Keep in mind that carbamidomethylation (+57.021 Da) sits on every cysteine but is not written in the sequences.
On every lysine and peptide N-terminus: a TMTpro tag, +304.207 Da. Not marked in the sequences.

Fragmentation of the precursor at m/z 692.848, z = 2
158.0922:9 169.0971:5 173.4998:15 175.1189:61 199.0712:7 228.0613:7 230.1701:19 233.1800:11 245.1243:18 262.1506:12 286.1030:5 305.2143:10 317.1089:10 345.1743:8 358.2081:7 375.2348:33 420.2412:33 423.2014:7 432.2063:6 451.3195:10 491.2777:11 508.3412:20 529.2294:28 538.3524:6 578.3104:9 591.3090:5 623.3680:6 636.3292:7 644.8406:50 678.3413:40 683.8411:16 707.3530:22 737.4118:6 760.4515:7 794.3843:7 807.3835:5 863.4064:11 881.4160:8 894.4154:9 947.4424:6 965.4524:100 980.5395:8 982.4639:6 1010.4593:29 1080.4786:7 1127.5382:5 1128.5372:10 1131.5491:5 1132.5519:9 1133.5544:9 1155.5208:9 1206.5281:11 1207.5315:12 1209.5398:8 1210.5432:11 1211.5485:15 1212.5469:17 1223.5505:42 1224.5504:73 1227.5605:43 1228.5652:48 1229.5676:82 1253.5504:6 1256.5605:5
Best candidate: DASESSELSR
Assignment confidence: firm
Modified residues: only the fixed ones | Molecular formula: C49[13C]7H94N14[15N]2O24 | Theoretical neutral mass: 1383.6802 Da | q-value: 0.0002 | Taxon: Rattus norvegicus | Observed mass: 1383.681 Da | Order not shown by the fragments: none
Ion assignments:
158.0922 9 y1-NH3
169.0971 5 ?
173.4998 15 ?
175.1189 61 y1
199.0712 7 ?
228.0613 7 ?
230.1701 19 ?
233.1800 11 ?
245.1243 18 y2-NH3
262.1506 12 y2
286.1030 5 ?
305.2143 10 cleaved tag
317.1089 10 ?
345.1743 8 ?
358.2081 7 y3-NH3
375.2348 33 y3
420.2412 33 b1
423.2014 7 ?
432.2063 6 ?
451.3195 10 ?
491.2777 11 b2
508.3412 20 ?
529.2294 28 ?
538.3524 6 ?
578.3104 9 b3
591.3090 5 y5
623.3680 6 ?
636.3292 7 ?
644.8406 50 ?
678.3413 40 y6
683.8411 16 precursor-H2O++
707.3530 22 b4
737.4118 6 ?
760.4515 7 ?
794.3843 7 b5
807.3835 5 y7
863.4064 11 b6-H2O
881.4160 8 b6
894.4154 9 y8
947.4424 6 y9-H2O
965.4524 100 y9
980.5395 8 ?
982.4639 6 a7
1010.4593 29 b7
1080.4786 7 ?
1127.5382 5 ?
1128.5372 10 ?
1131.5491 5 ?
1132.5519 9 ?
1133.5544 9 ?
1155.5208 9 ?
1206.5281 11 ?
1207.5315 12 ?
1209.5398 8 ?
1210.5432 11 ?
1211.5485 15 ?
1212.5469 17 ?
1223.5505 42 ?
1224.5504 73 ?
1227.5605 43 ?
1228.5652 48 ?
1229.5676 82 ?
1253.5504 6 ?
1256.5605 5 ?

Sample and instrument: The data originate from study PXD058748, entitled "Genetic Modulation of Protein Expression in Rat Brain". Origin (species): Rattus norvegicus. Sample conditions: material: whole brain. Enzyme used for proteolysis: trypsin. Mass spectrometer: Orbitrap Fusion. Fragmentation method: HCD.